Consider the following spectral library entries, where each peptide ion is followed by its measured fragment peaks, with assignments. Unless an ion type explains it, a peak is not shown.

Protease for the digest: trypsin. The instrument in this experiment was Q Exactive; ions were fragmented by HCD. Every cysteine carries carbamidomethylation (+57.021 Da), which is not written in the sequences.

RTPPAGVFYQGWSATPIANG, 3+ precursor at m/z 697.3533
120.08 93 imm F
136.08 94 imm Y
159.09 46 imm W
173.06 36 y2-17
183.15 50 internal PI-28
186.09 26 internal QG
190.08 38 y2
211.14 29 internal PI
244.09 10 y3-17
258.16 13 b2
261.12 15 y3
282.18 19 internal PIA
292.13 23 internal YQ
340.20 8 b7^2+
413.73 12 b8^2+
454.23 16 y5-17
471.26 50 y5
523.30 16 b5
572.31 10 y6
580.32 43 b6
587.80 8 b11^2+
651.40 33 a7
679.39 100 b7
798.46 35 a8
826.46 94 b8
989.52 28 b9
1117.58 19 b10
1174.60 36 b11
Estimated confidence: firm